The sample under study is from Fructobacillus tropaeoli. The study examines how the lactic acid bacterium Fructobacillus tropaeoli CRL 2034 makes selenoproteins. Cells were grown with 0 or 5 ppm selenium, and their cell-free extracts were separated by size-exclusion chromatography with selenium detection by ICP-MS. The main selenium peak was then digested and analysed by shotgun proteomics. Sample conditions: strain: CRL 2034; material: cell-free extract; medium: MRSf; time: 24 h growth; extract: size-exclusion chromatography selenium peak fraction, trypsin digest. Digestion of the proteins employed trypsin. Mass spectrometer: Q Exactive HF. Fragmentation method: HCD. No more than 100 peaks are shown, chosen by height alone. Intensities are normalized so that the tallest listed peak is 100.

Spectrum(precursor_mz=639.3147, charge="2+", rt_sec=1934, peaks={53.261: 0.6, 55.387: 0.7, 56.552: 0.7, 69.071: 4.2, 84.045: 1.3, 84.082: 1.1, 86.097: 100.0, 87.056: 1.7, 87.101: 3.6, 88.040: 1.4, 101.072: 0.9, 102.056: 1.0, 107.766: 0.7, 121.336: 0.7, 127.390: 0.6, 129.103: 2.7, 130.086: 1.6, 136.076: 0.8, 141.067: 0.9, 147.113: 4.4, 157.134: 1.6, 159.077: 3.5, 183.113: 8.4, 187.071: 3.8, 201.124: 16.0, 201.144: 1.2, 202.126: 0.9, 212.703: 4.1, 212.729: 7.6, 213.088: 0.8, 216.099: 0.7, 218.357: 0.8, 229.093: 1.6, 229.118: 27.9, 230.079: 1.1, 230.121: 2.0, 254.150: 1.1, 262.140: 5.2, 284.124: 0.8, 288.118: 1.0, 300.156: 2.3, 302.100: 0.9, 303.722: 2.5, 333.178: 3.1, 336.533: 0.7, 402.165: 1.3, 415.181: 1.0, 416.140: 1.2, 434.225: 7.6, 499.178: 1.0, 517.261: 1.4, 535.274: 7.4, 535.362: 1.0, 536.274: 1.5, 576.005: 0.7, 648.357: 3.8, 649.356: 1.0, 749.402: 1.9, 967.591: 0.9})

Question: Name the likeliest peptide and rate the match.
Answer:
1. IDADNTLTTADK 99%

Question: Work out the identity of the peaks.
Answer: 84.082 immonium K-NH3; 86.097 immonium L/I; 87.056 immonium N; 87.101 immonium L/I M+1; 88.040 immonium D; 129.103 y1-H2O; 130.086 y1-NH3; 147.113 y1; 159.077 int DA-CO; 187.071 int DA; 201.124 a2; 202.126 a2 M+1; 216.099 int NT; 229.118 b2; 230.079 int DN; 230.121 b2 M+1; 262.140 y2; 288.118 int TAD; 300.156 b3; 302.100 int DAD; 333.178 y3; 402.165 int ADNT; 415.181 b4; 416.140 int DADN; 434.225 y4; 517.261 y5-H2O; 535.274 y5; 536.274 y5 M+1; 648.357 y6; 649.356 y6 M+1; 749.402 y7

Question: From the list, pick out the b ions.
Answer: b2, b3 and b4.

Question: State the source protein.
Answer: Outer membrane porin OmpC/OmpF/PhoE (OmpC) (R53137_KAKDMLNK_00056, A0ABN9YI05), residues 63 to 74 (not unique: other genes encoding it, 1).

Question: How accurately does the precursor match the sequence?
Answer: The error is +0.1 ppm relative to the theoretical m/z of 639.3146.